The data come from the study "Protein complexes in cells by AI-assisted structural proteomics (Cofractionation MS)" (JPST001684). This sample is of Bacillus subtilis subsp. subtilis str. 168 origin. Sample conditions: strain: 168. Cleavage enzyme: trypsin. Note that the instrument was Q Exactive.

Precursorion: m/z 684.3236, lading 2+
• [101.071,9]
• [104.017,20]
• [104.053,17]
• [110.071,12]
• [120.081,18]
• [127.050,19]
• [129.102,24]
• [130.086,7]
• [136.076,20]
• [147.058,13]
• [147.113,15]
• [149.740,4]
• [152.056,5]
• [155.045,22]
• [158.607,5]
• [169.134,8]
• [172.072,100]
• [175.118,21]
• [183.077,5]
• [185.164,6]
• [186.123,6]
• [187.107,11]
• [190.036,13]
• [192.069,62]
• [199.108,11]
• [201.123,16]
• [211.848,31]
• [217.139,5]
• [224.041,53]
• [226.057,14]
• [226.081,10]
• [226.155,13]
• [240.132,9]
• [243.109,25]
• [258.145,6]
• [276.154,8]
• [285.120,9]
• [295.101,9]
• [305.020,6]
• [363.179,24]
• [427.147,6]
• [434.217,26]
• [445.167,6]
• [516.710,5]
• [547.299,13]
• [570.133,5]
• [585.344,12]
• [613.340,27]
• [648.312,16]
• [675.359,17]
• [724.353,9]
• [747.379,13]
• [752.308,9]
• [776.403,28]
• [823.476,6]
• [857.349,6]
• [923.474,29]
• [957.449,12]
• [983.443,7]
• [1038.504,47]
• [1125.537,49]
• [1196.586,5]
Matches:
  GNASN(deam)FTQLAGMR, probability 0.99
Chemical formula: C56H90N18O20S | Calculated monoisotopic mass: 1366.6299 Da | Error: +2.0 ppm | Backbone bonds with an ion: 10 of 12 | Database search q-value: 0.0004 | Taxon: Bacillus subtilis | Observed mass: 1366.633 Da
Assigned peaks: {"101.07": "imm. Q", "104.05": "imm. M", "120.08": "imm. F", "155.05": "b2-NH3", "172.07": "b2", "175.12": "y1", "226.08": "b3-NH3", "243.11": "b3", "363.18": "y3", "434.22": "y4", "445.17": "b5", "547.30": "y5", "675.36": "y6", "776.40": "y7", "923.47": "y8", "1038.50": "y9", "1125.54": "y10"}